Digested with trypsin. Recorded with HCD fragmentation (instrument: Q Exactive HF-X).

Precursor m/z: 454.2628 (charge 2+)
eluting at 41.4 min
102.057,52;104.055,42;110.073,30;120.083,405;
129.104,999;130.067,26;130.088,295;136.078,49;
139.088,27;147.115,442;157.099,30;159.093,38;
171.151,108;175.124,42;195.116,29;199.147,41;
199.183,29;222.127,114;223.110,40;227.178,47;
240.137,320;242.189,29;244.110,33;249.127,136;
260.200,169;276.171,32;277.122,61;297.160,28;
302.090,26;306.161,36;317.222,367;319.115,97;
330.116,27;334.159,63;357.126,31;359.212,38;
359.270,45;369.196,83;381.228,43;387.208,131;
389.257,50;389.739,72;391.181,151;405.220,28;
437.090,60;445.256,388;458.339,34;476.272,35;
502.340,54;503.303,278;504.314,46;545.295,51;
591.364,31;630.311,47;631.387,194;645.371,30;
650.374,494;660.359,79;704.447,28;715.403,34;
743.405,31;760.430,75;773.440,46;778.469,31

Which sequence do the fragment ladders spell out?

Precursor m/z = 454.2628, charge = 2+, neutral mass = 906.511 Da.

Here is the y series, read from the C-terminus and starting from water plus a proton (19.018):
y1 147.115: +128.097 = K
y2 260.200: +113.085 = L/I
y3 317.222: +57.022 = G
y4 503.303: +186.081 = W
y5 650.374: +147.071 = F
y6 778.469: +128.095 = K
How far from the last y ion to MH+? 129.05 = E

This spectrum was matched to EKFWGLK, which has a computed mass of 906.496 Da. The mass differences alone cannot distinguish L from I.

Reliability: 99%
Matched peaks: 147.115 -> y1 | 260.200 -> y2 | 317.222 -> y3 | 503.303 -> y4 | 650.374 -> y5 | 778.469 -> y6 | 389.739 -> y6^2 | 405.220 -> b3 | 129.104 -> y1-H2O | 130.088 -> y1-NH3 | 242.189 -> y2-H2O | 381.228 -> y6-NH3^2 | 240.137 -> b2-H2O | 387.208 -> b3-H2O | 630.311 -> b5-H2O | 102.057 -> a1 | 445.256 -> precursor-H2O^2 | 244.110 -> internal WG | 306.161 -> internal FW-CO | 334.159 -> internal FW | 391.181 -> internal FWG | 120.083 -> immonium F | 159.093 -> immonium W